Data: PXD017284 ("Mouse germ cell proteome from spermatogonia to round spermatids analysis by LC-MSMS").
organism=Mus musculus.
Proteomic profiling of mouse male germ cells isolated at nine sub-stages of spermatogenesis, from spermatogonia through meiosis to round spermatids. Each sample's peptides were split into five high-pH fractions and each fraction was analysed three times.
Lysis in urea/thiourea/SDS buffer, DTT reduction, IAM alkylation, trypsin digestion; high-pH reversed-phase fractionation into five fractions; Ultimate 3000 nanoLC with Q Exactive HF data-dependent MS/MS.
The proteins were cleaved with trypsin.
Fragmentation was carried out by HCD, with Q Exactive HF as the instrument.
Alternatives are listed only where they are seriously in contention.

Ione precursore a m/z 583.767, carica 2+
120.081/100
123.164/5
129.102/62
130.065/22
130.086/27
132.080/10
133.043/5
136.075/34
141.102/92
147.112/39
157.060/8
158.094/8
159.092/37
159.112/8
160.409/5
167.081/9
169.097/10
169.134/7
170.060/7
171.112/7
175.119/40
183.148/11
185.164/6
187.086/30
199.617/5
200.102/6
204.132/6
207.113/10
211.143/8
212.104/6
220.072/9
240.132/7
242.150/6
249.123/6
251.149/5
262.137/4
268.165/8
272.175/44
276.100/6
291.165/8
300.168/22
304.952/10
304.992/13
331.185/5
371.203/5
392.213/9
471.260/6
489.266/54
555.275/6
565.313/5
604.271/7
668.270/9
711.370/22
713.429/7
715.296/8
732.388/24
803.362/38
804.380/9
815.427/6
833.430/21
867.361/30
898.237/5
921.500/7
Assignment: LWAQM[Oxidation]QMDK - 0.75 or LWAQMQM[Oxidation]DK - 0.25
Localization is not certain.
Identified fragments (first sequence):
- y1, 147.112
- y2, 262.137
- y5, 668.270
- y7, 867.361
- b2, 300.168
- b3, 371.203
- y1-H2O, 129.102
- y1-NH3, 130.086
- y5-CH4SO, 604.271
- y7-CH4SO, 803.362
- a2, 272.175
- imm W, 159.092